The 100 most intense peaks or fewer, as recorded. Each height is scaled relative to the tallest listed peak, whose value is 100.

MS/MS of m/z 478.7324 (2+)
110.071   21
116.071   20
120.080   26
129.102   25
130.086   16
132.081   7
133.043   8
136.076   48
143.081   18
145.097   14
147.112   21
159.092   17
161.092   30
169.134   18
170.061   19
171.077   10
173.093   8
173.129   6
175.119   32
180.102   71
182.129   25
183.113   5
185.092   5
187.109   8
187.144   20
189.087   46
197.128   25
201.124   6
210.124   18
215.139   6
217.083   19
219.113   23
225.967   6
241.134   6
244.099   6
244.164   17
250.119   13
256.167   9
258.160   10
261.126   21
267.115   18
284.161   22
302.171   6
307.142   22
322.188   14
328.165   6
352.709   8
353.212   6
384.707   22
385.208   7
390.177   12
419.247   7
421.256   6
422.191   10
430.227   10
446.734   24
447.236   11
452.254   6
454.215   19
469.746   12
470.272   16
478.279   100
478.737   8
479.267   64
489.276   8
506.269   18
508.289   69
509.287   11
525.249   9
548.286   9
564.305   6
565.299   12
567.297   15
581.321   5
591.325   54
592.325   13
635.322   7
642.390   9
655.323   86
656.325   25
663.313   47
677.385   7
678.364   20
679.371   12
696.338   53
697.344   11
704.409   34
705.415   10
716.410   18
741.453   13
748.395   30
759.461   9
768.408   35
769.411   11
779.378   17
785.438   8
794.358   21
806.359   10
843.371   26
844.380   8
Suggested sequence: LM[Oxidation]ELFC[Carbamidomethyl]K
Posterior probability: 90%
Formula: C42H69N9O12S2 | Monoisotopic mass: 955.4507 Da | Bond coverage: 6 of 6
Peak identities:
120.080	imm(F)
129.102	y1-18
130.086	y1-17
133.043	imm(C(cam))
147.112	y1
197.128	b2-64
261.126	b2
307.142	y2
390.177	b3
422.191	y6(2+)
446.734	precursor-64(2+)
447.236	precursor-64(2+) 13C
454.215	y3
567.297	y4
696.338	y5
697.344	y5 13C
779.378	y6-64
843.371	y6
844.380	y6 13C
Likely interfering peptide: STIM[Oxidation]SVFR (2+), giving y1 175.119, b2 189.087, b3 302.171, y2 322.188, y3 421.256, y4 508.289, y5 655.323, y6 768.408

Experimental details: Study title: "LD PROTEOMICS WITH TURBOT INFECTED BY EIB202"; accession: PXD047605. The sample material stems from Scophthalmus maximus. Enzyme: trypsin. The mass spectrometer used was Q Exactive HF, with HCD as the fragmentation method.